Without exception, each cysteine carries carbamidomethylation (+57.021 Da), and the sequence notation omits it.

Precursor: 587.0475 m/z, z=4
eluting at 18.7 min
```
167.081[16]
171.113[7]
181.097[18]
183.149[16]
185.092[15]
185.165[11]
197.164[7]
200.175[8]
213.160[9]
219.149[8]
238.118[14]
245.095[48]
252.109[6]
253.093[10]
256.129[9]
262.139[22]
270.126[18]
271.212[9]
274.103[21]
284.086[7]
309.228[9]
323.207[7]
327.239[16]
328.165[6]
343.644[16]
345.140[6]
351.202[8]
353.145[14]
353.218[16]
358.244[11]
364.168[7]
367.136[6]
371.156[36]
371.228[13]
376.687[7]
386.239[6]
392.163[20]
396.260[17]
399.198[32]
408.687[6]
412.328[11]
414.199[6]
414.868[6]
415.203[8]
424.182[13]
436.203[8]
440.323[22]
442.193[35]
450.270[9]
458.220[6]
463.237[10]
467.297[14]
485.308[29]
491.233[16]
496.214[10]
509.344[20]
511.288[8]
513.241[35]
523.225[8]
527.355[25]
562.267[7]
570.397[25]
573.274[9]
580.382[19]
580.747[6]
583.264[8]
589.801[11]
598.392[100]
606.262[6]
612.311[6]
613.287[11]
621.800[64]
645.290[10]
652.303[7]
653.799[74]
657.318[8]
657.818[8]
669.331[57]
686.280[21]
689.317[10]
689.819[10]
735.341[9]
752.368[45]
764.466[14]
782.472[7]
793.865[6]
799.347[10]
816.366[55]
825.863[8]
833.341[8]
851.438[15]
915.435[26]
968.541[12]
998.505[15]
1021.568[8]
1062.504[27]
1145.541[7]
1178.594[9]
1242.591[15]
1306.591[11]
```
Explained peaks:
y2	262.139
y3	399.198
y4	513.241
y5	612.311
y6	669.331
y7	816.366
y7^2	408.687
y8	915.435
y8^2	458.220
y9	1062.504
y11	1306.591
y11^2	653.799
y11^3	436.203
y12^2	689.317
y15^2	825.863
y16^3	583.264
b3	327.239
b4	440.323
b5	527.355
b6	598.392
b8	782.472
b10	968.541
y4-17	496.214
y6-17	652.303
y7-64	752.368
y7-17	799.347
y7-64^2	376.687
y8-64	851.438
y9-64	998.505
y10-64	1145.541
y11-64	1242.591
y11-64^2	621.800
y11-17^2	645.290
y12-64^2	657.318
y15-64^2	793.865
b3-18	309.228
b5-18	509.344
b6-18	580.382
b8-18	764.466
b11-18	1021.568
b11-18^2	511.288
a2	200.175
a4	412.328
a6	570.397
internal PS-18	167.081
internal PS	185.092
internal VI-28	185.165
internal VI	213.160
internal SAP-18	238.118
internal PM(+15.99)	245.095
internal NH	252.109
internal HD	253.093
internal SAP	256.129
internal SAD	274.103
internal SADA	345.140
internal NHD	367.136
internal PSAD	371.156
internal VISA	371.228
internal PM(+15.99)F	392.163
internal PSADA	442.193
internal PM(+15.99)FV	491.233
y12-64^2 isotope	657.818
y12^2 isotope	689.819
Likeliest peptide: KVVISAPSADAPM(+15.99)FVM(+15.99)GVNHDK
Confidence: 99%
Mods: oxidation on M13 and oxidation on M16 | Molecular formula: C102H165N27O32S2 | Theoretical neutral mass: 2344.1555 Da | Precursor error: +2.3 ppm | Intensity explained: 76% | Bond coverage: 16 of 21 | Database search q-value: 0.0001 | From protein: Glyceraldehyde-3-phosphate dehydrogenase (Cthe_0137, A3DBP9) | Organism: Acetivibrio thermocellus | Observed mass: 2344.161 Da

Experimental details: Recorded for this sample: organism: SEM1b microbial consortium (Ruminiclostridium thermocellum, Coprothermobacter proteolyticus, Methanothermobacter thermautotrophicus and others); material: cells from culture; medium: spruce cellulose medium; time: 13 h. Proteins were digested with trypsin. Run on Q Exactive, fragmented with HCD.